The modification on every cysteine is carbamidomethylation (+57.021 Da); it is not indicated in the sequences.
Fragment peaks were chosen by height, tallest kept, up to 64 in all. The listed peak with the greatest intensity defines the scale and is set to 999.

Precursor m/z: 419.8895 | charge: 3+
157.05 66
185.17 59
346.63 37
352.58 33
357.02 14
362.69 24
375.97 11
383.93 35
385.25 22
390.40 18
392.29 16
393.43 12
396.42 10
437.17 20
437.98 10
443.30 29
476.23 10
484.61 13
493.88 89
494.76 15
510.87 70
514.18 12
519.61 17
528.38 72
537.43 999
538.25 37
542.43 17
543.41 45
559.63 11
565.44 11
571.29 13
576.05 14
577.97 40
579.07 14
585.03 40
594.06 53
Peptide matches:
  ALSTGEKGFGYK: fairly high
  AIQCELSALPR: very low
The evidence is split between these peptides.
Chemical formula: C57H88N14O18
Monoisotopic mass: 1256.6401 Da
Share of listed intensity explained: 64%
Bonds covered: 4 of 11
Fragment assignments (best match): 157.05 a2+, 185.17 b2+, 443.30 y8++, 493.88 y9++, 537.43 y10++, 594.06 y11++

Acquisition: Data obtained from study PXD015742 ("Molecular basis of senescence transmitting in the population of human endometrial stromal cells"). Sample species: Homo sapiens. Sample conditions: strain: endometrial stromal cells from menstrual blood; material: conditioned medium (secretome); treatment: untreated (young control); medium: serum-free DMEM/F12, 16 h conditioning. Proteolysis: trypsin. Instrument = LTQ Orbitrap Velos. MS2 resolution: low (0.5 m/z tolerance).